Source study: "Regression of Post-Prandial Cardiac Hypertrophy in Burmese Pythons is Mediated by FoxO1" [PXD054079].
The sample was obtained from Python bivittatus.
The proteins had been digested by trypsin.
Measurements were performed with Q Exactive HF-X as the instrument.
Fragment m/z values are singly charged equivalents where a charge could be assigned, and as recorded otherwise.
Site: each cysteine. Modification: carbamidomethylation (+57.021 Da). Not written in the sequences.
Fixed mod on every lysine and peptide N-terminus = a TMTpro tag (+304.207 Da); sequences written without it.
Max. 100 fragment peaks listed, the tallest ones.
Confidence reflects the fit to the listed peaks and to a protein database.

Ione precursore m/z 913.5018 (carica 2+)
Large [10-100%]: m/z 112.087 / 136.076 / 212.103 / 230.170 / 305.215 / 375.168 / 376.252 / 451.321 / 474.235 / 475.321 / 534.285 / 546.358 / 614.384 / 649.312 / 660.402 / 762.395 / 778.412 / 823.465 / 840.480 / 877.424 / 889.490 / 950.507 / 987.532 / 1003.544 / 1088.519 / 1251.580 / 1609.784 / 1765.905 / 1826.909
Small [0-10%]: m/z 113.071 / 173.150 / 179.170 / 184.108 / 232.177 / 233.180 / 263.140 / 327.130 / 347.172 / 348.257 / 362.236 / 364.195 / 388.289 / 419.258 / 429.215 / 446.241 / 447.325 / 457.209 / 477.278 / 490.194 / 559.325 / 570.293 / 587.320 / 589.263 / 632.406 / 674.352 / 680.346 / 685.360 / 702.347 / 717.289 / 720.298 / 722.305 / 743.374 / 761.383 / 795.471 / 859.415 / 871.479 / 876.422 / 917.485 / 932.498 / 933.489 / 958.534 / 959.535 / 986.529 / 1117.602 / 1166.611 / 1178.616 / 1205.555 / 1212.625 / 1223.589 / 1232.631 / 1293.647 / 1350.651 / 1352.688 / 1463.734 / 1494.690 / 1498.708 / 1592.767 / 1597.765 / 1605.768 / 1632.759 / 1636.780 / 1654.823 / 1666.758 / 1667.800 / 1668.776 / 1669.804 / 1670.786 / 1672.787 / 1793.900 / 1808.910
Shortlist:
- AVANYYPEYK (99%)
Calculated monoisotopic mass: 1824.9907 Da | Precursor error: -0.9 ppm | Matched intensity: 25% | Backbone bonds with an ion: 8 of 9 | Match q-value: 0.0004 | Protein: V-type proton ATPase subunit d 1 (ATP6V0D1, A0A9F2WGV9) | Position in protein: 189-198 | Precursor neutral mass: 1824.989 Da | Residues whose order the peaks leave open: P7-E8
Peaks accounted for:
- y4, 840.48
- b1, 376.25
- b5, 823.47
- b2, 475.32
- b4, 660.40
- y2, 614.38
- y1, 451.32
- cleaved tag, 305.22
- y5, 1003.54
- b3, 546.36
- imm Y, 136.08
- a5, 795.47
- a1, 348.26
- b6, 986.53
- a2, 447.33
- a6, 958.53
- a4, 632.41
- y6, 1166.61
- b8, 1212.63